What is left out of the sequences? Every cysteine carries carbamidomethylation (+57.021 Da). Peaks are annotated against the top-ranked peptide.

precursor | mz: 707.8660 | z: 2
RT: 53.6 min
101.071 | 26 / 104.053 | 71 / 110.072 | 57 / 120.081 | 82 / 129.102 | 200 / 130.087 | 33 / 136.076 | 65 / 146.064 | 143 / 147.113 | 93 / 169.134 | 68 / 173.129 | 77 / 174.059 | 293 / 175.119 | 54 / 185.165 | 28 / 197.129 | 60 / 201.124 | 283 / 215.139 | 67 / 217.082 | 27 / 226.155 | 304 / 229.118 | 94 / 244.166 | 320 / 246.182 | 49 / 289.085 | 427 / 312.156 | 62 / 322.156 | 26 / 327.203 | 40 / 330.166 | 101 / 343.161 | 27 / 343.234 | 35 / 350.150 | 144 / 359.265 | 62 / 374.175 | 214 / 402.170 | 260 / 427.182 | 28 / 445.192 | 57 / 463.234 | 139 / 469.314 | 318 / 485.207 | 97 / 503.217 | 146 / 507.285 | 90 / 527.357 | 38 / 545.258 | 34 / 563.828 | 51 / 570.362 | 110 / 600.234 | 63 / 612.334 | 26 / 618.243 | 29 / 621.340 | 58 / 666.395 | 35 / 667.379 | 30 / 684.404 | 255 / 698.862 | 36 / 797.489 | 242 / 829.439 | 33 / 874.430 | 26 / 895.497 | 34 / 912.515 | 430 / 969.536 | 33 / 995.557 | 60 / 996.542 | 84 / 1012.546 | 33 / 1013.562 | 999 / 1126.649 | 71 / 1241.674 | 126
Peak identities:
147.113,y1 +K
244.166,y2 +P
469.314,y4 +PK
570.362,y5 +T
684.404,y6 +N
797.489,y7 +I
912.515,y8 +D
1013.562,y9 +T
507.285,y9++
1126.649,y10 +I
563.828,y10++
1241.674,y11 +D
621.340,y11++
174.059,b1 +[+42.0106]-M
289.085,b2 +D
402.170,b3 +I
503.217,b4 +T
618.243,b5 +D
129.102,y1-H2O
130.087,y1-NH3
226.155,y2-H2O
666.395,y6-H2O
667.379,y6-NH3
895.497,y8-NH3
995.557,y9-H2O
996.542,y9-NH3
612.334,y11-H2O++
485.207,b4-H2O
600.234,b5-H2O
146.064,a1
374.175,a3
698.862,parent-H2O++
197.129,int IT-H2O
201.124,int DI-CO
215.139,int IT
217.082,int TD
229.118,int DI
312.156,int DIT-H2O
327.203,int TPK
330.166,int DIT
343.161,int DIN
445.192,int DITD
104.053,immonium M
Plausible peptides: {"[+42.0106]-MDITDINTPKPK": "99%"}
Modifications: acetylation on the N-terminus; Elemental formula: C61H103N15O21S; Monoisotopic mass: 1413.7174 Da; Error: +0.1 ppm; Explained intensity: 85%; Bonds covered: 10 of 11; Source protein: Neprilysin (MME, P08473); Protein positions: 8-19; Species: Homo sapiens; Measured neutral mass: 1413.717 Da

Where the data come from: The sample was taken from Homo sapiens. Experimental condition: material: kidney tissue; method: LC-MS/MS, Q Exactive HF. Fragmentation used: HCD.